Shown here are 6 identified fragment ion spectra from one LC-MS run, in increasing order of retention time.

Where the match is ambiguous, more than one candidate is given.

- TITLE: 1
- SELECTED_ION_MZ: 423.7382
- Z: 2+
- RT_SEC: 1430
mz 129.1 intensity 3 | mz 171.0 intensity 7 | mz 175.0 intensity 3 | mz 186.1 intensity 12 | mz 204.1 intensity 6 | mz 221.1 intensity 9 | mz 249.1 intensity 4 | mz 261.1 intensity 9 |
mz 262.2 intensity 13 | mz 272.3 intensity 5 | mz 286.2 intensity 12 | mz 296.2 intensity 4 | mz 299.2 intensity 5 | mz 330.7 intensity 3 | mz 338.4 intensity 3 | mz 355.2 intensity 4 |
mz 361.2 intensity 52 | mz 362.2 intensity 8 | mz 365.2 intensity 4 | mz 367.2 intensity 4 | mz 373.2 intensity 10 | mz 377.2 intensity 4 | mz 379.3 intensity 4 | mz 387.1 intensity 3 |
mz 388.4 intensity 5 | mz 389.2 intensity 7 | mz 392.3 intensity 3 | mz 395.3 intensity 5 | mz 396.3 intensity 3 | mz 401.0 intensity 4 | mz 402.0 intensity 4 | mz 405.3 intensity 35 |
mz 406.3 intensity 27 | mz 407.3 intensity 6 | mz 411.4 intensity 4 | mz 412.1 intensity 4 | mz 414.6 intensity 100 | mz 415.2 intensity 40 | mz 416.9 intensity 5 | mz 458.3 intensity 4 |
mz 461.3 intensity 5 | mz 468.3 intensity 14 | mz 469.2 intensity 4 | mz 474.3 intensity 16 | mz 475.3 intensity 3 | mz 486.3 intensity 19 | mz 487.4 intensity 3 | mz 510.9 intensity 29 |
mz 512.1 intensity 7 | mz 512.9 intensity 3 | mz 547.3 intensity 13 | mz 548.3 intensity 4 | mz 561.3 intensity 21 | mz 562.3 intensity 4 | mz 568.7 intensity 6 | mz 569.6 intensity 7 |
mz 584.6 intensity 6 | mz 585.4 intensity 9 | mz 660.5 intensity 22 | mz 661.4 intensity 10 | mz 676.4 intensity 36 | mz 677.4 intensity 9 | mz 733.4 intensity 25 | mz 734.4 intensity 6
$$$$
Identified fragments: 175.0 -> y1 +R, 262.2 -> y2 +S, 361.2 -> y3 +V, 474.3 -> y4 +I, 561.3 -> y5 +S, 676.4 -> y6 +D, 733.4 -> y7 +G, 286.2 -> b3 +LGD, 373.2 -> b4 +S, 486.3 -> b5 +I, 585.4 -> b6 +V, 355.2 -> b4-H2O, 468.3 -> b5-H2O, 458.3 -> a5, 414.6 -> prec-H2O^2, 362.2 -> y3+i, 469.2 -> b5-H2O+i, 475.3 -> y4+i, 487.4 -> b5+i, 562.3 -> y5+i, 677.4 -> y6+i, 734.4 -> y7+i
Potential peptides:
* LGDSIVSR (confidence 0.99)
Formula: C35H63N11O13; Measured neutral mass: 845.462 Da; Residues whose order the peaks leave open: none

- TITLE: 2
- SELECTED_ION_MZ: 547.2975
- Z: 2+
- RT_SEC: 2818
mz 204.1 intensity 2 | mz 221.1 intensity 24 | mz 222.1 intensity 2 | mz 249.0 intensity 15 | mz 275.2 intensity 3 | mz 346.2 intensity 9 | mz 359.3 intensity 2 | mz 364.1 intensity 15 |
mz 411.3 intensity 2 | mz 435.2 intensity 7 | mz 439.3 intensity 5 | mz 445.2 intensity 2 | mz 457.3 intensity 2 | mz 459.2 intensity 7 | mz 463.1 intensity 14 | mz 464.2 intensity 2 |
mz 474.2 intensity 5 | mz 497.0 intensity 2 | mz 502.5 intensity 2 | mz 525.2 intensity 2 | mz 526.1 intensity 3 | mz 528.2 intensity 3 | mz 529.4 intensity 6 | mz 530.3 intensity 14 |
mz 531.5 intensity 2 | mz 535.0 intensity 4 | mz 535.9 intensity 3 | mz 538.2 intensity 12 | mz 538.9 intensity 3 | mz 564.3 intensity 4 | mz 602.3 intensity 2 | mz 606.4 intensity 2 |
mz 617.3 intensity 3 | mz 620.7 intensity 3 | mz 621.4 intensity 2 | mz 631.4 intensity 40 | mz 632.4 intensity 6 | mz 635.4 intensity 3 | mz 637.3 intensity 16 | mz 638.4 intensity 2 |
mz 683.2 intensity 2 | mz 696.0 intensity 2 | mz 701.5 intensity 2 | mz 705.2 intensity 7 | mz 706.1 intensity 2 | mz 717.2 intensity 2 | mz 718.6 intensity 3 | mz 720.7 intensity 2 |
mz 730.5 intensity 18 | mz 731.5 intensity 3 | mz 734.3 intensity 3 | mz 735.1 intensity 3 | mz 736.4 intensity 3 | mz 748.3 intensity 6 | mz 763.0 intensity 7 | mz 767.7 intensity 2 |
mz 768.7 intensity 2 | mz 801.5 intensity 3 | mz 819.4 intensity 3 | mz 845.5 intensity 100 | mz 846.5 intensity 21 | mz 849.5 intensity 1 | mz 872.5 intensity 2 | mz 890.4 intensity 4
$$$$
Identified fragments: 730.5 -> y6, 845.5 -> y7 +D, 249.0 -> b2 +M[+15.9949]T, 364.1 -> b3 +D, 457.3 -> y4-NH3, 346.2 -> b3-H2O, 221.1 -> a2, 538.2 -> prec-H2O^2, 731.5 -> y6+i, 846.5 -> y7+i
Potential peptides:
* M[+15.9949]TDKKDLVK (confidence 0.90)
Formula: C46H84N12O16S; Measured neutral mass: 1092.580 Da; Residues whose order the peaks leave open: M1-T2, K4-K9

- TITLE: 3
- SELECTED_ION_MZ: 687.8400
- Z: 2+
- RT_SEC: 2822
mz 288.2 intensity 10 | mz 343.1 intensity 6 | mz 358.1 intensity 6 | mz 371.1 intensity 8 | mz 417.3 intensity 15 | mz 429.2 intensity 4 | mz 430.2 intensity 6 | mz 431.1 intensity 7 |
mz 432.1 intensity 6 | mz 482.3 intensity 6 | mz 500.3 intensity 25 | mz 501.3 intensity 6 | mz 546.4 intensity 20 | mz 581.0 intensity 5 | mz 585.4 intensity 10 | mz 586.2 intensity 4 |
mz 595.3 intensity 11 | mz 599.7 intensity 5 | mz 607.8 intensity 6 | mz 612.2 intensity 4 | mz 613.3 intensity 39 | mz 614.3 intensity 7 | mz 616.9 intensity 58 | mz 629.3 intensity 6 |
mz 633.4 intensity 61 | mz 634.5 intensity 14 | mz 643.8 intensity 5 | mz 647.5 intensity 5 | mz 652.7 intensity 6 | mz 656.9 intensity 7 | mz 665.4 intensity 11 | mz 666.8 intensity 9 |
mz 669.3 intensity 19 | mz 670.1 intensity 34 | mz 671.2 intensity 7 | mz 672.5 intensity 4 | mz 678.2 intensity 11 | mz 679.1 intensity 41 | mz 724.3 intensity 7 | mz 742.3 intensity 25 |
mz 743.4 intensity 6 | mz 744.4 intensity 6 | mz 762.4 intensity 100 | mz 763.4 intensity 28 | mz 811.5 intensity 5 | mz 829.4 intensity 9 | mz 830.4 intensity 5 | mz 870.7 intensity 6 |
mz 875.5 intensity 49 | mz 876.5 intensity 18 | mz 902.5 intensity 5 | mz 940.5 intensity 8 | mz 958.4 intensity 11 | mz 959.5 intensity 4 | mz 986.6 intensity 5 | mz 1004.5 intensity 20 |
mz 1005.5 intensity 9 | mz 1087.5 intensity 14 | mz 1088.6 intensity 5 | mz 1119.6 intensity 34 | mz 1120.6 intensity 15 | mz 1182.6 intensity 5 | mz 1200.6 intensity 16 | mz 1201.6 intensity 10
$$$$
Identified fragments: 288.2 -> y2 +IR, 417.3 -> y3 +E, 546.4 -> y4 +E, 633.4 -> y5 +S, 762.4 -> y6 +E, 875.5 -> y7 +I, 1004.5 -> y8 +E, 1119.6 -> y9 +D, 616.9 -> y10^2 +L, 371.1 -> b4, 500.3 -> b5 +E, 613.3 -> b6 +I, 742.3 -> b7 +E, 829.4 -> b8 +S, 958.4 -> b9 +E, 1087.5 -> b10 +E, 1200.6 -> b11 +I, 744.4 -> y6-H2O, 986.6 -> y8-H2O, 482.3 -> b5-H2O, 595.3 -> b6-H2O, 724.3 -> b7-H2O, 811.5 -> b8-H2O, 940.5 -> b9-H2O, 1182.6 -> b11-H2O, 585.4 -> a6, 679.1 -> prec-H2O^2, 501.3 -> b5+i, 614.3 -> b6+i, 634.5 -> y5+i, 743.4 -> b7+i, 763.4 -> y6+i, 830.4 -> b8+i, 876.5 -> y7+i, 959.5 -> b9+i, 1005.5 -> y8+i, 1088.6 -> b10+i, 1120.6 -> y9+i, 1201.6 -> b11+i
Potential peptides:
* AALDEIESEEIR (confidence 0.99)
Formula: C57H95N15O24; Measured neutral mass: 1373.665 Da; Residues whose order the peaks leave open: none

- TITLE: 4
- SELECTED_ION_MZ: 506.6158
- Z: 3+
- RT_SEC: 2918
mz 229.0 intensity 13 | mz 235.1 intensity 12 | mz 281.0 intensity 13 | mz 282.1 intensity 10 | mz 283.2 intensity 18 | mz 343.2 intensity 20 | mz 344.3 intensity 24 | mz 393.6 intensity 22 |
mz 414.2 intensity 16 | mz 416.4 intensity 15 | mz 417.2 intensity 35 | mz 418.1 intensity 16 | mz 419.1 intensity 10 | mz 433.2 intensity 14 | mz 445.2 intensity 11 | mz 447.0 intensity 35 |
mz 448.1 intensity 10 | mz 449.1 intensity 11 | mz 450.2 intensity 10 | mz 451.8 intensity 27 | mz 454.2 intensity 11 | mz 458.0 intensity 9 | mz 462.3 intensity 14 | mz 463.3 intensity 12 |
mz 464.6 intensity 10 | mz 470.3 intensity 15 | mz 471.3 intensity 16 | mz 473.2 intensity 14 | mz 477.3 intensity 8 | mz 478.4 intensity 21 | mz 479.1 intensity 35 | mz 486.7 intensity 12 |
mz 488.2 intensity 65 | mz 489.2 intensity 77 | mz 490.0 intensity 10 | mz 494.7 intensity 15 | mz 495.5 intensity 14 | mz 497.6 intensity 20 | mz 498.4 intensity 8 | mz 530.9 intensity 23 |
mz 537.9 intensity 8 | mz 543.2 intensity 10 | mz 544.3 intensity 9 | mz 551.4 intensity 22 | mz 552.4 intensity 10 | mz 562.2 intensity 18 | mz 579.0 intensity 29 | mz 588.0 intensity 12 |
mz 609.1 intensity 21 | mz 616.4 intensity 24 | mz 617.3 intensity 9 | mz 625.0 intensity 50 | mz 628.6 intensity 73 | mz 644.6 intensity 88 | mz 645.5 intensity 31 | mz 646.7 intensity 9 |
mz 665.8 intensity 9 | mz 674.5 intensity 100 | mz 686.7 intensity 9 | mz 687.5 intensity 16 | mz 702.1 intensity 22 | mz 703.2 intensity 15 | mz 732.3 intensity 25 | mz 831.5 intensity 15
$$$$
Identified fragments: 417.2 -> y4, 488.2 -> y5 +A, 616.4 -> y6 +Q, 344.3 -> y7^2 +A, 393.6 -> y8^2 +V, 479.1 -> y10^2 +GI, 625.0 -> y12^2 +YE, 674.5 -> y13^2 +V, 433.2 -> b4, 562.2 -> b5 +E, 732.3 -> b7 +GI, 831.5 -> b8 +V, 416.4 -> b8^2, 451.8 -> b9^2 +A, 551.4 -> b11^2 +QA, 617.3 -> y6+i
Potential peptides:
* GIVYEGIVAQAAQAK (confidence 0.99)
Formula: C68H112N18O21; Measured neutral mass: 1516.826 Da; Residues whose order the peaks leave open: G1-I2, G6-I7, A12-K15

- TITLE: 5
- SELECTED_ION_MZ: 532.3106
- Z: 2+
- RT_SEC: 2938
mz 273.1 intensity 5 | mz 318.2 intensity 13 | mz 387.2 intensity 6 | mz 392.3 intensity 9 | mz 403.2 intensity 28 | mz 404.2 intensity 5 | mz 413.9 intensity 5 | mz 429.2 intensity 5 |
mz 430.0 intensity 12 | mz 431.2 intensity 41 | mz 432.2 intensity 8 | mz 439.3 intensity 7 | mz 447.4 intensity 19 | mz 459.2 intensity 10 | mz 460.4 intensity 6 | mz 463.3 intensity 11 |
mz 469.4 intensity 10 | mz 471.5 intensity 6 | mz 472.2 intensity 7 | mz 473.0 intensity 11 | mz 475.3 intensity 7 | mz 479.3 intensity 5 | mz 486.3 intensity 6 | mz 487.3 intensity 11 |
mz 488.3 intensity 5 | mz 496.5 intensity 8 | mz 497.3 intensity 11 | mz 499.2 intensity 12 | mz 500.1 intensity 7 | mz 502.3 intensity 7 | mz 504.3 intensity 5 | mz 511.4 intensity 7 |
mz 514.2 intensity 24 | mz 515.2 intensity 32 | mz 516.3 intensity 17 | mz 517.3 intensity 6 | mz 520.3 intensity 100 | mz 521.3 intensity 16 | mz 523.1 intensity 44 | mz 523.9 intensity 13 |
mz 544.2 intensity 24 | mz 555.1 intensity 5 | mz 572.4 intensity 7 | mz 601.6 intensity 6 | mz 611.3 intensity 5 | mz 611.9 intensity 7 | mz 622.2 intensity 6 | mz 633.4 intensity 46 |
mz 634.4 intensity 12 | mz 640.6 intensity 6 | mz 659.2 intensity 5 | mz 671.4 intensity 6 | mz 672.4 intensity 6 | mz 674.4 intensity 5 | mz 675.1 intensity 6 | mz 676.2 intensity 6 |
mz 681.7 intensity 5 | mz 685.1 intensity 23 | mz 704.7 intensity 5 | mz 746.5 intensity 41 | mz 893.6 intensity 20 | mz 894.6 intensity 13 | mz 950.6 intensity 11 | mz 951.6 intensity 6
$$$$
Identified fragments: 392.3 -> y4, 463.3 -> y5 +A, 520.3 -> y6 +G, 633.4 -> y7 +L, 746.5 -> y8 +L, 893.6 -> y9 +F, 447.4 -> y9^2, 950.6 -> y10 +G, 318.2 -> b3 +IGF, 431.2 -> b4 +L, 544.2 -> b5 +L, 672.4 -> b7 +GA, 502.3 -> y6-H2O, 403.2 -> a4, 523.1 -> prec-H2O^2, 432.2 -> b4+i, 521.3 -> y6+i, 634.4 -> y7+i, 894.6 -> y9+i, 951.6 -> y10+i
Potential peptides:
* IGFLLGAGTSK (confidence 0.99)
Formula: C49H82N12O14; Measured neutral mass: 1062.607 Da; Residues whose order the peaks leave open: G8-K11

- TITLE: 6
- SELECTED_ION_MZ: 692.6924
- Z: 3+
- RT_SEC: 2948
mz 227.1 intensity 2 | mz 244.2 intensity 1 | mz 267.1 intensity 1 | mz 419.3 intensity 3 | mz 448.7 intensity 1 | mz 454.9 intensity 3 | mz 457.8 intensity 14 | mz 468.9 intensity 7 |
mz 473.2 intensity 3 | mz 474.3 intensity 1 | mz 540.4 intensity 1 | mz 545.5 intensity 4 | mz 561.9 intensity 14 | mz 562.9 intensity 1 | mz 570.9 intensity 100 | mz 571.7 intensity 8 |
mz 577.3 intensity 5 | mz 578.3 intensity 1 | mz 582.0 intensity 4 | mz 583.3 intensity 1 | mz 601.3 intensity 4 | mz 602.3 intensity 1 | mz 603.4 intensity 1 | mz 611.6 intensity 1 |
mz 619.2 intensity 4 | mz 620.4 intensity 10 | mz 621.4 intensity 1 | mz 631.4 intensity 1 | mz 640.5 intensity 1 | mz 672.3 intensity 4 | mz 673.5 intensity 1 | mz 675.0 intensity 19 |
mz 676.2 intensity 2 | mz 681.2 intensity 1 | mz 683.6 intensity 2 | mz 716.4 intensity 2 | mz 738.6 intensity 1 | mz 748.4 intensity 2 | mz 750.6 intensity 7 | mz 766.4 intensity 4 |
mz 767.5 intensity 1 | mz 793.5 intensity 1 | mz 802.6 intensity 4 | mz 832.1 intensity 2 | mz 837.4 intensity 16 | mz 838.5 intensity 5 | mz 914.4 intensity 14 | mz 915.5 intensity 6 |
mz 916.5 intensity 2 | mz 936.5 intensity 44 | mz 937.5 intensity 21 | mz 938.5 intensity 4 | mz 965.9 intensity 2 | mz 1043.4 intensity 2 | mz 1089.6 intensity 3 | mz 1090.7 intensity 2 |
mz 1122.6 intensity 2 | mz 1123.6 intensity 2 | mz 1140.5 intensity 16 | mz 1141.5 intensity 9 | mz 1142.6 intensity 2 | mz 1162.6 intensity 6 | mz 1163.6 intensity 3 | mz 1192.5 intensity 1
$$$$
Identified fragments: 473.2 -> y4, 601.3 -> y5 +Q, 914.4 -> y8 +PTD, 457.8 -> y8^2, 1043.4 -> y9 +E, 1140.5 -> y10 +P, 570.9 -> y10^2, 620.4 -> y11^2 +V, 750.6 -> y13^2 +IF, 577.3 -> b5, 837.4 -> b7 +IF, 419.3 -> b7^2, 936.5 -> b8 +V, 468.9 -> b8^2, 1162.6 -> b10 +PE, 582.0 -> b10^2, 802.6 -> b14^2, 1122.6 -> y10-H2O, 561.9 -> y10-H2O^2, 474.3 -> y4+i, 578.3 -> b5+i, 602.3 -> y5+i, 838.5 -> b7+i, 915.5 -> y8+i, 937.5 -> b8+i, 1123.6 -> y10-H2O+i, 1141.5 -> y10+i, 1163.6 -> b10+i
Potential peptides:
* DKVAYIFVPEPTDQPTQK (confidence 0.99)
Formula: C95H146N22O30; Measured neutral mass: 2075.055 Da; Residues whose order the peaks leave open: D1-Y5, I6-F7, P11-D13, P15-K18

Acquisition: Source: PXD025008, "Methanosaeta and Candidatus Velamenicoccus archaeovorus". Sample conditions: run type: fraction series; organism: Methanosaeta and Candidatus Velamenicoccus archaeovorus (enrichment culture); material: cells; medium: methanogenic medium with limonene as carbon source; fraction: gel slice 01. The peptides result from digestion with trypsin. Spectra from LTQ Orbitrap Velos, fragmentation method CID. Fragments were measured at unit resolution, so match them within 0.5 m/z.